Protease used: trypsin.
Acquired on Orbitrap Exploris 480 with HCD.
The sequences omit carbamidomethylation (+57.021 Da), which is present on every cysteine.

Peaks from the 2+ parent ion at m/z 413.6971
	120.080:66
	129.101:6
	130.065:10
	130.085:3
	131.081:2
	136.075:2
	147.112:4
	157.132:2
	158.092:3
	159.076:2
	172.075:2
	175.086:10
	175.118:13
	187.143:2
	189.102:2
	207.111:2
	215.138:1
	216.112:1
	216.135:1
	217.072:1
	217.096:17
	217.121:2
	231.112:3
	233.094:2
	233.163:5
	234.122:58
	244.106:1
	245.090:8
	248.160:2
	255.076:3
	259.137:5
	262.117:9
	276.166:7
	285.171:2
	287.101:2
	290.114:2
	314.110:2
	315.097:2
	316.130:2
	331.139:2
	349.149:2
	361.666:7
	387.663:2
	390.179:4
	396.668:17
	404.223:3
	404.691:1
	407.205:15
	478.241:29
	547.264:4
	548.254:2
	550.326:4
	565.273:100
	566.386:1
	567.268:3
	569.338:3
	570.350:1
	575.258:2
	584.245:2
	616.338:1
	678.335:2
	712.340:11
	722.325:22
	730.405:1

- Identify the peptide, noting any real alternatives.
  NFSAMTR
Certainty: 99%

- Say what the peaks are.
  175.118 -> y1, 276.166 -> y2, 407.205 -> y3, 478.241 -> y4, 565.273 -> y5, 712.340 -> y6, 262.117 -> b2, 349.149 -> b3, 158.092 -> y1-NH3, 259.137 -> y2-NH3, 390.179 -> y3-NH3, 231.112 -> y4-NH3(2+), 547.264 -> y5-H2O, 244.106 -> b2-H2O, 245.090 -> b2-NH3, 331.139 -> b3-H2O, 234.122 -> a2, 404.691 -> parent-H2O(2+), 131.081 -> internal-SA-CO, 159.076 -> internal-SA, 233.094 -> internal-MT, 290.114 -> internal-SAM, 120.080 -> immonium F

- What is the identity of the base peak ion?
  Ion y5 is the peak at m/z 565.273: the last 5 residues (SAMTR), charge 1+.

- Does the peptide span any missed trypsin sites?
  No site was missed.

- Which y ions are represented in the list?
  y1, y2, y3, y4, y5 and y6.

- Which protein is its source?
  Malate dehydrogenase, cytoplasmic (mdh-1, Q9UAV5), residues 152 to 158.